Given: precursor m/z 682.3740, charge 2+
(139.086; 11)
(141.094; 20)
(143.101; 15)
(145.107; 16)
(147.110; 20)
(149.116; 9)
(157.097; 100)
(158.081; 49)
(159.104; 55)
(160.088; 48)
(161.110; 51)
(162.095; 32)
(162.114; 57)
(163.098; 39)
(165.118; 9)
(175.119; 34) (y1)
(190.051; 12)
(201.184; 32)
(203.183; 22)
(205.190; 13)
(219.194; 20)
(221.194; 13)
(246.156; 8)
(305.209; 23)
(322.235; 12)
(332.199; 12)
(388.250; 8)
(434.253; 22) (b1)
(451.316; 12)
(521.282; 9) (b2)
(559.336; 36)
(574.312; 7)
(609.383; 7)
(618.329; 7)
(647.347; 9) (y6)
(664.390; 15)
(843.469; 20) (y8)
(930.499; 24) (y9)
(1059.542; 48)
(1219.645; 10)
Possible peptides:
#1 [iTRAQ8plex]-ESPVTAVSNR (90%)
Formula: C50[13C]7H98N17[15N]O20; Bonds covered: 4 of 9; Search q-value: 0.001; Source protein: Mitochondrial carrier (PTTT1_LOCUS34699, A0A8J9T0Q0); Location: 12-21; Organism: Phaeodactylum tricornutum; Precursor neutral mass: 1362.733 Da

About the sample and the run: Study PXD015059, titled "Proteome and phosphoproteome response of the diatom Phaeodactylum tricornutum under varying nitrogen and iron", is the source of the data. Sample from Phaeodactylum tricornutum. Sample details: material: cells. Proteolysis: trypsin. Instrument = LTQ Orbitrap Velos.